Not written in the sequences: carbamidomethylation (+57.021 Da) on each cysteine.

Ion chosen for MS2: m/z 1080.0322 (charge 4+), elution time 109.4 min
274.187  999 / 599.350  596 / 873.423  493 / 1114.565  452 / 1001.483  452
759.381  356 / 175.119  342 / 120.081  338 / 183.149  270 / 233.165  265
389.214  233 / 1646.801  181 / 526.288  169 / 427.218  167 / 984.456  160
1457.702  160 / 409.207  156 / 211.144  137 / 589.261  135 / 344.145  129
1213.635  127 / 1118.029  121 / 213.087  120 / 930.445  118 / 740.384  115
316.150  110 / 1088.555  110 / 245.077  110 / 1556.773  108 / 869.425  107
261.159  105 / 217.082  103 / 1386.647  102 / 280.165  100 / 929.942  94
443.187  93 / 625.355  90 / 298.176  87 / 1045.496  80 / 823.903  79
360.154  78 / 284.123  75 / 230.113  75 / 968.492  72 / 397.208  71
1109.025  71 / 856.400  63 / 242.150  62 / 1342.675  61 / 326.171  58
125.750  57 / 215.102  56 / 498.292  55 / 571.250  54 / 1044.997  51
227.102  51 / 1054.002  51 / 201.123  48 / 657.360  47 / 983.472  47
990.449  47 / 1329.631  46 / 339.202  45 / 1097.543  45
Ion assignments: 120.081 (Imm-F) | 175.119 (y1) | 183.149 (int. PI-CO) | 201.123 (int. IS) | 211.144 (int. PI) | 213.087 (int. PD) | 215.102 (int. VD) | 217.082 (int. SE) | 227.102 (int. PE) | 230.113 (int. TQ) | 233.165 (a2) | 242.150 (int. IQ) | 245.077 (int. DE) | 261.159 (b2) | 274.187 (y2) | 280.165 (int. PIS-H2O) | 284.123 (int. GPE) | 298.176 (int. PIS) | 316.150 (int. SEV) | 326.171 (int. PID) | 339.202 (int. QPI) | 344.145 (int. VDE) | 360.154 (int. PDF) | 389.214 (y3) | 397.208 (int. LGPE) | 427.218 (int. PISE) | 526.288 (int. PISEV) | 589.261 (int. PDFTQ) | 599.350 (y5) | 625.355 (int. PISEVV) | 657.360 (b6) | 759.381 (y6) | 823.903 (b14++) | 856.400 (y7-NH3) | 873.423 (y7) | 929.942 (b16++) | 930.445 (b16++ M+1) | 983.472 (y8-H2O) | 984.456 (y8-NH3) | 1001.483 (y8) | 1044.997 (b18-H2O++) | 1045.496 (b18-NH3++) | 1054.002 (b18++) | 1088.555 (b9) | 1097.543 (y9-NH3) | 1109.025 (b19-H2O++) | 1114.565 (y9) | 1118.029 (b19++) | 1213.635 (y10) | 1342.675 (y11) | 1457.702 (y12) | 1556.773 (y13) | 1646.801 (b14)
Putative IDs:
1. FLGPEIFFHPEFANPDFTQPISEVVDEVIQNCPIDVR isolated at M+1 | 0.90
PTMs: only the fixed ones
Elemental formula: C199H291N47O59S
Share of listed intensity explained: 91%
Bond coverage: 19 of 36
Organism: Homo sapiens
Order not fixed by the main ion series: F1-L2, G3-I6, F7-H9, P10-N14, P15-D16, F17-T18, P20-V24, P33-I34

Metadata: The sample comes from Homo sapiens. Recorded for this sample: material: Burkitt lymphoma cells; extract: whole proteome; method: Q Exactive LC-MS/MS. The proteins underwent trypsin digestion. Fragmentation was carried out by HCD.